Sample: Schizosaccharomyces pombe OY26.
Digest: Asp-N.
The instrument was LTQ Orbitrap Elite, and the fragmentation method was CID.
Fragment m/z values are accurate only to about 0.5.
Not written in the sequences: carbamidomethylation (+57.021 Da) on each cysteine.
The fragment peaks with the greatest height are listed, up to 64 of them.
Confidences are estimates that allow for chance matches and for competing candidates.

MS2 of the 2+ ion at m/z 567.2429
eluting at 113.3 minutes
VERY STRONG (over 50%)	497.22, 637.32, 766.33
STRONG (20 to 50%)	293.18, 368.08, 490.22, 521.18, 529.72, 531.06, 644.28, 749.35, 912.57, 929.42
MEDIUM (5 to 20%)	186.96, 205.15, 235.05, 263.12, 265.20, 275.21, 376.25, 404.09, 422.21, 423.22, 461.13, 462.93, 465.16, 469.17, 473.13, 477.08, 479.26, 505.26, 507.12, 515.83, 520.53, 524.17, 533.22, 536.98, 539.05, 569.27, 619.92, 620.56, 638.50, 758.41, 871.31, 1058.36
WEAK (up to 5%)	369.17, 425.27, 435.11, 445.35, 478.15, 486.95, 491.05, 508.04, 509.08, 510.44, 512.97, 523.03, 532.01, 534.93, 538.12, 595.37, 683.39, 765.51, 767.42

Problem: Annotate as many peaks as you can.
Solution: y2 +EG (205.15); y3 +Y (368.08); y4 +E (497.22); y5 +F (644.28); y6 +N (758.41); y7 +L (871.31); b2 +DF (263.12); b3 +L (376.25); b4 +N (490.22); b5 +F (637.32); b6 +E (766.33); b7 +Y (929.42); b8 +E (1058.36); y4-18 (479.26); b4-17 (473.13); b6-17 (749.35); a2 (235.05); y3 M+1 (369.17); b4 M+1 (491.05); b5 M+1 (638.50); b6 M+1 (767.42)

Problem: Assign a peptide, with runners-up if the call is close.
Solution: DFLNFEYEG (99%)

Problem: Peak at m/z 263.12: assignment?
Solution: m/z 263.12 is labelled b2, which refers to the first 2 residues (DF), charge 1+.